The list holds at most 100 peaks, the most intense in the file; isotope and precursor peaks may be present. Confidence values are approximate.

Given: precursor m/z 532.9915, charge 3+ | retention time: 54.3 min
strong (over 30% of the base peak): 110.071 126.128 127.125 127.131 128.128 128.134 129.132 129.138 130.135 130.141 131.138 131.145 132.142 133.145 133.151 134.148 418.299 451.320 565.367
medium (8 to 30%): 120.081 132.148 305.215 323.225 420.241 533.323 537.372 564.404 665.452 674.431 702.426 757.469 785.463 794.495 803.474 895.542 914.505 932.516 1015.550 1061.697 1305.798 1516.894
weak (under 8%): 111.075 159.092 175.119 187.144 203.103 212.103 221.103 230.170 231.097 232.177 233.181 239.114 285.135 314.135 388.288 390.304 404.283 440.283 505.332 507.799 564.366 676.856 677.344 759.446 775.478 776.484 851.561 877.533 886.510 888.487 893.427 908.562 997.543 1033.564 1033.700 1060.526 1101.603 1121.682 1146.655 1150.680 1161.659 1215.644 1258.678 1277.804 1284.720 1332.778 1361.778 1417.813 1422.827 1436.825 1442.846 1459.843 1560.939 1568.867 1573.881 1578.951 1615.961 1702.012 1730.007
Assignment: (+304.21)-LFHTETLK(+304.21) (99%)
Mods: a TMTpro tag on the N-terminus and a TMTpro tag on K8; Chemical formula: C62[13C]14H123N13[15N]4O19; Calculated monoisotopic mass: 1595.9532 Da; Precursor mass error: -0.3 ppm; Explained intensity: 83%; Bonds covered: 7 of 7; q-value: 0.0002; Residues the ladder does not order: none
Fragment ions: 110.071: immonium H, 565.367: b2, 127.125: tag reporter, 133.145: tag reporter, 129.132: tag reporter, 128.134: tag reporter, 134.148: tag reporter, 451.320: y1, 126.128: tag reporter, 130.141: tag reporter, 128.128: tag reporter, 133.151: tag reporter, 127.131: tag reporter, 131.145: tag reporter, 130.135: tag reporter, 129.138: tag reporter, 131.138: tag reporter, 132.142: tag reporter, 418.299: b1, 702.426: b3, 132.148: tag reporter, 665.452: y3, 564.404: y2, 785.463: b4-H2O, 803.474: b4, 794.495: y4, 895.542: y5, 1015.550: b6-H2O, 674.431: a3, 914.505: b5-H2O, 932.516: b5, 120.081: immonium F, 305.215: tag ion, 537.372: a2, 390.304: a1, 776.484: y4-H2O, 111.075: immonium H isotope, 231.097: internal-TE, 203.103: internal-TE-CO, 285.135: internal-FH, 775.478: a4, 1146.655: b7, 239.114: internal-HT, 1033.564: b6, 877.533: y5-H2O, 507.799: y6-H2O++, 1161.659: y7-H2O, 221.103: internal-HT-H2O

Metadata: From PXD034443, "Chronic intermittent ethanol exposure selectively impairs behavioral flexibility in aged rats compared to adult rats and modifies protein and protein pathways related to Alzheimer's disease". The origin of the sample is Rattus norvegicus. Conditions of this sample: material: hippocampus; time: young adult (8 weeks old at start); tmt mix: ethanol gavage and water gavage rats; fraction: 14. Protease for the digest: trypsin. The mass spectrometer was Q Exactive HF.